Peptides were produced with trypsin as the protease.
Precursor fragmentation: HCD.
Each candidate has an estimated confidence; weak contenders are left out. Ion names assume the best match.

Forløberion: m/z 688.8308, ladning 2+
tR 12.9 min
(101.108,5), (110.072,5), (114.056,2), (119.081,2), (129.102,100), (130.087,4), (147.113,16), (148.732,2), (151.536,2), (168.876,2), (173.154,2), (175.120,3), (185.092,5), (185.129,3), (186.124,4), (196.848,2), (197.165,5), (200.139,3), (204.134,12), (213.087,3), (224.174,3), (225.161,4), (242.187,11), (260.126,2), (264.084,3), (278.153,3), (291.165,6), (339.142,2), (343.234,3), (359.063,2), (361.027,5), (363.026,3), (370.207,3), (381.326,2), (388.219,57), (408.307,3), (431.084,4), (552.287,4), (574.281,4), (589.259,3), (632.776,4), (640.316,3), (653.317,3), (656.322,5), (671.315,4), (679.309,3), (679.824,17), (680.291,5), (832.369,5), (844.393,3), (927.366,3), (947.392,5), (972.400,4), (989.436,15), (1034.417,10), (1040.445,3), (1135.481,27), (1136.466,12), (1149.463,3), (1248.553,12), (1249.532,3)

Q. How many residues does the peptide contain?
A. 13 residues long.

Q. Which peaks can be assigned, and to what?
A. 101.108 is a1 | 129.102 is y1-H2O | 130.087 is y1-NH3 | 147.113 is y1 | 185.092 is internal PS | 186.124 is y2-H2O | 204.134 is y2 | 224.174 is b2-H2O | 225.161 is b2-NH3 | 242.187 is b2 | 291.165 is y3 | 343.234 is b3 | 370.207 is y4-H2O | 388.219 is y4 | 574.281 is y6 | 656.322 is b6-H2O | 679.824 is precursor-H2O 2+ | 832.369 is y8 | 947.392 is y9 | 972.400 is b9-NH3 | 989.436 is b9 | 1034.417 is y10 | 1135.481 is y11 | 1248.553 is y12

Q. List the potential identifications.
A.
#1 KLTSDEEGEPSGK [0.99]

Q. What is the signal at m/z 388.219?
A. At m/z 388.219: y4, corresponding to the last 4 residues (PSGK), charge 1+.

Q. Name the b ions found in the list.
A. b2, b3 and b9.